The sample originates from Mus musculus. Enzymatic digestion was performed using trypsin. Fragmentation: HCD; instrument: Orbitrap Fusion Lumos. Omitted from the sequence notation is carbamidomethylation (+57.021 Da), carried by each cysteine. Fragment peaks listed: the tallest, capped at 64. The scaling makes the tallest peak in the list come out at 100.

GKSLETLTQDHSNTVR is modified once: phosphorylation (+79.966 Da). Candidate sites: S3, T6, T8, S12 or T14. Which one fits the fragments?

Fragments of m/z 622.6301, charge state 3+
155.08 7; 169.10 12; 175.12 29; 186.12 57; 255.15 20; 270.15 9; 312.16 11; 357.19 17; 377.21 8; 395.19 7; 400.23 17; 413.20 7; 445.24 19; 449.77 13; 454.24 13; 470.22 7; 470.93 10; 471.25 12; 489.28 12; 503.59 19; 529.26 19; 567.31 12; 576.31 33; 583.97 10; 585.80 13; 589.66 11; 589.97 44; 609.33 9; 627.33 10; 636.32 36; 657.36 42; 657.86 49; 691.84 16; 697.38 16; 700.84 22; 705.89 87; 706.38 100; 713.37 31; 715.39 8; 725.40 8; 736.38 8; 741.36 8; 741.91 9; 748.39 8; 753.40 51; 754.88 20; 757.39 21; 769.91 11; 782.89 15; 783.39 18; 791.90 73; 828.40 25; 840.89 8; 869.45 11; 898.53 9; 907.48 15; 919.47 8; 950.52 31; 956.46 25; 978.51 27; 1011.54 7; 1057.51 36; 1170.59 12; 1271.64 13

The modified site is S3, giving GKS[+79.9663]LETLTQDHSNTVR. Placement on S3 fits y11++ at 636.32, y12++ at 700.84 and y13++ at 757.39; placement on T6 does not. Ion evidence (y11++ at 636.32, y12++ at 700.84 and y9 at 1057.51) fits S3, not T8. ion(s): y5 at 576.31, y11++ at 636.32 and y9 at 1057.51 | fits: S3 | does not fit: S12.

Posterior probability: 99%
Fragment matches: b2-NH3 (169.10), y1 (175.12), b2 (186.12), b3-H3PO4 (255.15), y6++ (357.19), y8-NH3++ (470.22), y4 (489.28), y9++ (529.26), y5 (576.31), y10++ (585.80), precursor-H3PO4+++ (589.97), y11++ (636.32), y12-H2O++ (691.84), y12++ (700.84), y6 (713.37), y13++ (757.39), y14-H3PO4++ (791.90), y7 (828.40), y14++ (840.89), y8 (956.46), y9 (1057.51), y10 (1170.59), y11 (1271.64)